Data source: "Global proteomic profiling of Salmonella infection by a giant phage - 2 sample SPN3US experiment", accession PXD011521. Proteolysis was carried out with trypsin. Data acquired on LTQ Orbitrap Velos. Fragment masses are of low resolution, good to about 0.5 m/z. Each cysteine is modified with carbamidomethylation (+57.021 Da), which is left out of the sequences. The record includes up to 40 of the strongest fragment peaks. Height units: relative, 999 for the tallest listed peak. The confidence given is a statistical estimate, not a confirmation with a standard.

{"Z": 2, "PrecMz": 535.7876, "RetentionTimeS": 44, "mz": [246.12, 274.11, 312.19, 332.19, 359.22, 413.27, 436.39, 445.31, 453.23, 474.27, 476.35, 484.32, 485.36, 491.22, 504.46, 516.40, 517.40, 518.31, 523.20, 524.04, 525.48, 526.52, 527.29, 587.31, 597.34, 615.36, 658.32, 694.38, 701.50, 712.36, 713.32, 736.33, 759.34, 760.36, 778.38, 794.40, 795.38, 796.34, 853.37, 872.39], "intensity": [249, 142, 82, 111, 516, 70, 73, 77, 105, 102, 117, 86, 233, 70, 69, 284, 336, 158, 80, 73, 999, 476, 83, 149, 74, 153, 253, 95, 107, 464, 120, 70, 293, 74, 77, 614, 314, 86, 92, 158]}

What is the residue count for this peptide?
Its length is 10 residues.

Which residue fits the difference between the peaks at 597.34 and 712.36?
Observed difference: 115.02. Matching residue: aspartate (D). Residue mass: 115.03.

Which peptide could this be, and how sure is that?
TPLTAIDPDK
How sure: 0.99

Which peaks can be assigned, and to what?
359.22 is y3 | 474.27 is y4 | 587.31 is y5 | 658.32 is y6 | 759.34 is y7 | 872.39 is y8 | 485.36 is y9++ | 312.19 is b3 | 413.27 is b4 | 484.32 is b5 | 597.34 is b6 | 712.36 is b7 | 476.35 is y9-H2O++ | 694.38 is b7-H2O | 713.32 is b7 iso1 | 760.36 is y7 iso1

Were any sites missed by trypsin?
Missed cleavages: none.

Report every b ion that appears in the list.
b3, b4, b5, b6 and b7.

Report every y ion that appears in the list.
y3, y4, y5, y6, y7, y8 and y9.

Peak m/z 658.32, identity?
m/z 658.32 corresponds to y6, i.e. the last 6 residues (AIDPDK), charge 1+.